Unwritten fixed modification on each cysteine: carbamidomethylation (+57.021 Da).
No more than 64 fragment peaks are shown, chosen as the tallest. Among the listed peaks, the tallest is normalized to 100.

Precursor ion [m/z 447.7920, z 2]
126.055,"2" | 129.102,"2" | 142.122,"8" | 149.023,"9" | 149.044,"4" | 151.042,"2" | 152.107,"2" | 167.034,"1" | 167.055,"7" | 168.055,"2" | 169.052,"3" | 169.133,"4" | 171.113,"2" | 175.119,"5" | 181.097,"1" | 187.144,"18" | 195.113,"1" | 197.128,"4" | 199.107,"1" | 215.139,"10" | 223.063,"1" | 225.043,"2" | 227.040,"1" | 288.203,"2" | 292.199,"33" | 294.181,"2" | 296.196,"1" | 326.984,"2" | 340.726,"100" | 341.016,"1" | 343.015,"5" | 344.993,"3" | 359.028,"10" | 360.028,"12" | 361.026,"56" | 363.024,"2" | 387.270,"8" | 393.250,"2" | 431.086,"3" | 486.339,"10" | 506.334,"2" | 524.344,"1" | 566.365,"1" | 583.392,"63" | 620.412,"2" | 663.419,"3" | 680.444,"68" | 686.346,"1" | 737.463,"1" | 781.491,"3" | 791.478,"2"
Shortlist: {"ITPPVVLR": "very strong"}
Intensity explained: 69%
Backbone bonds with an ion: 7 of 7
Peak annotations: y6(2+) (340.73); y6 (680.44); y5 (583.39); y5(2+) (292.20); a2 (187.14); y4 (486.34); b2 (215.14); y3 (387.27); y1 (175.12); b2-H2O (197.13); y7 (781.49); y6-NH3 (663.42); int. PPVV (393.25); b3-H2O (294.18); int. TP-CO (171.11); y2 (288.20); int. PPVVL (506.33); int. PVV (296.20); y5-NH3 (566.37); int. TP-H2O (181.10); int. PP (195.11); int. TP (199.11)

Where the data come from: Taxon: Homo sapiens. Fragmentation by HCD.